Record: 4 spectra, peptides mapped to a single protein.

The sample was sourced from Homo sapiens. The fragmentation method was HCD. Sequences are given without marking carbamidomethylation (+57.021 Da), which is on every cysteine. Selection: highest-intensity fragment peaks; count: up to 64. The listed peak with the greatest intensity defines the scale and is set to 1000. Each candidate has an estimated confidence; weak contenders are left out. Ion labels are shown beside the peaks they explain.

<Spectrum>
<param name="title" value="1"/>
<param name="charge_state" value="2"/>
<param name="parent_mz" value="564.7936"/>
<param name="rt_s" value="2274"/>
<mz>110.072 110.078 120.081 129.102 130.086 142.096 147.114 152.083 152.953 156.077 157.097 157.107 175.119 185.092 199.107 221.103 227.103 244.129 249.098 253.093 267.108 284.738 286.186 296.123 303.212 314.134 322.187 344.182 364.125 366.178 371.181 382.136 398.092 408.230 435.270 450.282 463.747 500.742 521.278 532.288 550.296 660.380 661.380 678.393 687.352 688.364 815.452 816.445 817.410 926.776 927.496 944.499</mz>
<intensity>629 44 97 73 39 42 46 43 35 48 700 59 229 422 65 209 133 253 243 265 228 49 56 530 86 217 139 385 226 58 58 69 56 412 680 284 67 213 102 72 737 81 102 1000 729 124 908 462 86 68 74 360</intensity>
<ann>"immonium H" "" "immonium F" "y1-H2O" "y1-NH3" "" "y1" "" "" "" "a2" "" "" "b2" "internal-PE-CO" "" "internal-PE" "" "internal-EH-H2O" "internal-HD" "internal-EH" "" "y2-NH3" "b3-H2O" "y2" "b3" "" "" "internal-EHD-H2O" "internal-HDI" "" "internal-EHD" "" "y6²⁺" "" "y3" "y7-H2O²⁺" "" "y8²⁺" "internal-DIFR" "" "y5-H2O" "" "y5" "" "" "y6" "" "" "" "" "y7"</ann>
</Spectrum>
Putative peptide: SPEHDIFRK
ID confidence: high
Also possible: -

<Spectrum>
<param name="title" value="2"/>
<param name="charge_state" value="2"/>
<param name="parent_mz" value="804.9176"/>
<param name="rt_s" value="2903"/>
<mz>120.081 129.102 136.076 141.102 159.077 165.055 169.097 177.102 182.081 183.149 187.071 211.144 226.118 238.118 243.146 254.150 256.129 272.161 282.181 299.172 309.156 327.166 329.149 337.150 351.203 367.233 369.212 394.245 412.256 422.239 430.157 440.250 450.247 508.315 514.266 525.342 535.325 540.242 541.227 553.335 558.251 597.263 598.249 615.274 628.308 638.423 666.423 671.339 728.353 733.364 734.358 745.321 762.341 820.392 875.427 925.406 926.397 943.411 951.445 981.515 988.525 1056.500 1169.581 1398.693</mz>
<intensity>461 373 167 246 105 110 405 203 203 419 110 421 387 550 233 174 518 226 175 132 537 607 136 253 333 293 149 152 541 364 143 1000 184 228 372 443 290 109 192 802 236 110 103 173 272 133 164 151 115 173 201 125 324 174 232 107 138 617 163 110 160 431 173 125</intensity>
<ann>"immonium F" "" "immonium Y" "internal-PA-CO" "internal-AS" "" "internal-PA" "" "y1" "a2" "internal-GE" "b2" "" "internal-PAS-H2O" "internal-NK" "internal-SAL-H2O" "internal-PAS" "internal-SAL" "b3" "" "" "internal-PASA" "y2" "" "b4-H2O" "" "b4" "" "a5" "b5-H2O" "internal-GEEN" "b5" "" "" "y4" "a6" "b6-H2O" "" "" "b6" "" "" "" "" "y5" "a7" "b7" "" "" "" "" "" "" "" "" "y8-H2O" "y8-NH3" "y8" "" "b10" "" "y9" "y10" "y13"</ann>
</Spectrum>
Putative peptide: LPASALLGEENKGFY
ID confidence: high
Also possible: -

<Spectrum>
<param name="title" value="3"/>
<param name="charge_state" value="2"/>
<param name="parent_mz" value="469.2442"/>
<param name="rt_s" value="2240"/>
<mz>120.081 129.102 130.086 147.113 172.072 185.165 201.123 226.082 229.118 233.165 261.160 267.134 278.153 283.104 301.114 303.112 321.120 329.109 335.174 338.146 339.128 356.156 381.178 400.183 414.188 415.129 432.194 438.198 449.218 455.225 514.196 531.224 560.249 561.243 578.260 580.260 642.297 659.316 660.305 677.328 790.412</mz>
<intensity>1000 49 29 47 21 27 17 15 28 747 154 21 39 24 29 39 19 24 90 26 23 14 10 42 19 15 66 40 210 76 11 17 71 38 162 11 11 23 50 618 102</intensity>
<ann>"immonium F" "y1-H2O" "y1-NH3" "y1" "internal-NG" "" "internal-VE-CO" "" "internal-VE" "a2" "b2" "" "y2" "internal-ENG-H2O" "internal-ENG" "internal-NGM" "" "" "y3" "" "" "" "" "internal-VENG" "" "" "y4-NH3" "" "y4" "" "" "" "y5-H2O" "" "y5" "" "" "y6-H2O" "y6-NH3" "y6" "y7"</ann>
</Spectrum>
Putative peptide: FLVENGMK
ID confidence: high
Also possible: -

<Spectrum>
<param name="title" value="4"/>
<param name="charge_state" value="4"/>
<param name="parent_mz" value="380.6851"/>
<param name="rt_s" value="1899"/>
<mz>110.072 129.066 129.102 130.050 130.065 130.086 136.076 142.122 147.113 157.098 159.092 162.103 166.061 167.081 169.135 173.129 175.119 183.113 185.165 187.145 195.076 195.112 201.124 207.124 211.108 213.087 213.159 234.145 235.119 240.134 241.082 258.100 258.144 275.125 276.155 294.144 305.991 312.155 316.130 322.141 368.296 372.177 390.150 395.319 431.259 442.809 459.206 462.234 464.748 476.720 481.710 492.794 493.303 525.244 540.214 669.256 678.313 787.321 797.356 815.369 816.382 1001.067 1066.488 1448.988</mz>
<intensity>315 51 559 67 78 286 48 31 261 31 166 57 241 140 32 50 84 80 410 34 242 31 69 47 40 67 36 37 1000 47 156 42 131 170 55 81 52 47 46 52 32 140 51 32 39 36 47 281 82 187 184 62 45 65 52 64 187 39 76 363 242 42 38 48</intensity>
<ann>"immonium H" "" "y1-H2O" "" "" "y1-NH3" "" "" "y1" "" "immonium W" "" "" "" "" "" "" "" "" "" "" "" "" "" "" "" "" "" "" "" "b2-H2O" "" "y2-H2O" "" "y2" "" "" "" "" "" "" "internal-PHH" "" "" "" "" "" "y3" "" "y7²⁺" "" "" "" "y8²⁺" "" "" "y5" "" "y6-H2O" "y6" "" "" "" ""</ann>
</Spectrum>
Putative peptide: EEVIPHHSEWEK
ID confidence: high
Also possible: -

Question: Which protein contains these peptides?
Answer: Long-chain specific acyl-CoA dehydrogenase, mitochondrial (ACADL, P28330).

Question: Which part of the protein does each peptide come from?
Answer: SPEHDIFRK (54-62), EEVIPHHSEWEK (70-81), FLVENGMK (233-240), LPASALLGEENKGFY (268-282).

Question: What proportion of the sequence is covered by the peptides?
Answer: That is 44 of 430 residues, so 10%.